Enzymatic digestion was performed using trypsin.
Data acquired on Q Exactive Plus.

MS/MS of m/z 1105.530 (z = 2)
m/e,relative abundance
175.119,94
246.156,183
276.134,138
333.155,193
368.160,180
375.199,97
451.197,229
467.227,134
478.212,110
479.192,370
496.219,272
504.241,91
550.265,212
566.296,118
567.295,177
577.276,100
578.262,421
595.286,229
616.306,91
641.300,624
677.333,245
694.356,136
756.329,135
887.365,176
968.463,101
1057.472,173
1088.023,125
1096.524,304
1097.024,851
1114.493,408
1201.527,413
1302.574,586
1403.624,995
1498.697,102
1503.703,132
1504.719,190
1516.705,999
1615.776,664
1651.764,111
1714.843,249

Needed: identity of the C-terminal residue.
Arginine [R].

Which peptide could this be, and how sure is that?
QFGYVVLTTSGGIMDHEEAR
Estimated probability: 99%
Alternative assignments: -

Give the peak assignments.
y14 (1516.71) | y13 (1403.62) | precursor-NH3 2+ (1097.02) | y15 (1615.78) | y5 (641.30) | y12 (1302.57) | b5-NH3 (578.26) | y11 (1201.53) | y10 (1114.49) | b4-NH3 (479.19) | precursor-H2O 2+ (1096.52) | b4 (496.22) | y16 (1714.84) | b6-NH3 (677.33) | b5 (595.29) | b3 (333.16) | y2 (246.16) | internal FGY (368.16) | a5 (567.30) | y7 (887.37) | y9 (1057.47) | b2 (276.13) | b6 (694.36) | y6 (756.33) | internal FGYV (467.23) | b4-H2O (478.21) | y14-H2O (1498.70) | b5-H2O (577.28) | y3 (375.20) | y1 (175.12) | y4 (504.24)

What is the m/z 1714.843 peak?
Assignment for m/z 1714.843: y16, i.e. the last 16 residues (VVLTTSGGIMDHEEAR), charge 1+.

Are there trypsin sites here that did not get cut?
No missed cleavages.

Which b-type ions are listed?
b2, b3, b4, b5 and b6.